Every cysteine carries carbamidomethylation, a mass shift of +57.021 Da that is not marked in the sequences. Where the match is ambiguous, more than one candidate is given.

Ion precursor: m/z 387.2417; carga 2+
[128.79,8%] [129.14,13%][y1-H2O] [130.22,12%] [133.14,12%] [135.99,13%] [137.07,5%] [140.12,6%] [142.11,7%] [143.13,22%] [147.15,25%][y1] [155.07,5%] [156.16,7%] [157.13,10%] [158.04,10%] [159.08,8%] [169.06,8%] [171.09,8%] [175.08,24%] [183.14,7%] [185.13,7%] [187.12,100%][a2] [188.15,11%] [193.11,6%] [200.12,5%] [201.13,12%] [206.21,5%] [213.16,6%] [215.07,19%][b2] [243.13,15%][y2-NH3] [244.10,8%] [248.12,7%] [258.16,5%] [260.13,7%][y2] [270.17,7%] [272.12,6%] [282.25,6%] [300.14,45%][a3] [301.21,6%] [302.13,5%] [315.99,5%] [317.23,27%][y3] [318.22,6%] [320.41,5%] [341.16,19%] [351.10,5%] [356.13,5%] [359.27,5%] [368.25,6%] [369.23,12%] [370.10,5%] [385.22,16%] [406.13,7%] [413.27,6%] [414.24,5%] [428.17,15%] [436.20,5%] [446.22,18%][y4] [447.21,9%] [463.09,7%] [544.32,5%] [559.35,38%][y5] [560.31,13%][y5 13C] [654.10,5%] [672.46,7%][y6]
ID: TILEGIK
Est. probability: 0.99
Could also be: -
Elemental formula: C35H64N8O11 | Theoretical neutral mass: 772.4695 Da | Explained intensity: 43% | Bonds covered: 6 of 6 | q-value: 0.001 | Protein match: GIY-YIG domain-containing protein (Tery_3565, Q10YM5) | Taxon: Trichodesmium erythraeum | Neutral mass: 772.469 Da

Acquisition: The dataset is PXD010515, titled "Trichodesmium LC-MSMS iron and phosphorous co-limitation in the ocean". Organism of origin: Trichodesmium erythraeum IMS101. Experimental condition: strain: IMS101. The proteins had been digested by trypsin. Data were collected on Orbitrap Fusion. Expect fragment mass errors of up to 0.5 m/z.